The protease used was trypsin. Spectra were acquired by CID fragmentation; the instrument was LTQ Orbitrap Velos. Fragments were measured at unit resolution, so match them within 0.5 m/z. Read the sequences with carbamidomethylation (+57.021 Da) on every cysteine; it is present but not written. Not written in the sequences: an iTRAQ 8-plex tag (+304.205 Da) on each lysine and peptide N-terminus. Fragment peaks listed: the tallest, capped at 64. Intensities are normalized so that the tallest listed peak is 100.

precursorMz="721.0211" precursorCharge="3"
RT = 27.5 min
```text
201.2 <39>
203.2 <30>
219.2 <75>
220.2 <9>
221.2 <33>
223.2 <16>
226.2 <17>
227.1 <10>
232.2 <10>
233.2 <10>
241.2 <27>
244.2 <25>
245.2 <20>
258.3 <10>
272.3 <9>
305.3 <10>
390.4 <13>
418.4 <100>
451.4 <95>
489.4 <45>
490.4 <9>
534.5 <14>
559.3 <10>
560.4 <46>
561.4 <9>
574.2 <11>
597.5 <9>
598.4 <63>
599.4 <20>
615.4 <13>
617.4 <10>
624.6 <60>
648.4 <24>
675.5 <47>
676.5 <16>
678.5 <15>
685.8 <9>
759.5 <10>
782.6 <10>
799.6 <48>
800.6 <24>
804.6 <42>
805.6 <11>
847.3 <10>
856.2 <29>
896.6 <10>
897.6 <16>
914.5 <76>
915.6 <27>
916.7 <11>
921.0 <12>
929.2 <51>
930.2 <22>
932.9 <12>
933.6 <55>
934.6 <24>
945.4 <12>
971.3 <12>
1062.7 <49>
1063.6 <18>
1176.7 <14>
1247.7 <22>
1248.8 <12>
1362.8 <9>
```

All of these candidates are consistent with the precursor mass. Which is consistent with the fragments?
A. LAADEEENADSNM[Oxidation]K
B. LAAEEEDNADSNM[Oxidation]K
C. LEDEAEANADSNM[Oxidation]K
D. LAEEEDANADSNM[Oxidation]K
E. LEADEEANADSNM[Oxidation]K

Answer: A (LAADEEENADSNM[Oxidation]K). Ion types: b and y; matched: 15 for A, 12 for B, 11 for C, 11 for D and 10 for E.

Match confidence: near certain
Fragment assignments: 451.4 = y1, 226.2 = y1^2+, 598.4 = y2, 799.6 = y4, 914.5 = y5, 418.4 = b1, 489.4 = b2, 560.4 = b3, 675.5 = b4, 804.6 = b5, 933.6 = b6, 1062.7 = b7, 1176.7 = b8, 1247.7 = b9, 624.6 = b9^2+, 1362.8 = b10, 782.6 = b12^2+, 856.2 = b13^2+, 390.4 = a1, 490.4 = b2 iso1, 561.4 = b3 iso1, 599.4 = y2 iso1, 676.5 = b4 iso1, 800.6 = y4 iso1, 805.6 = b5 iso1, 934.6 = b6 iso1, 1063.6 = b7 iso1, 1248.8 = b9 iso1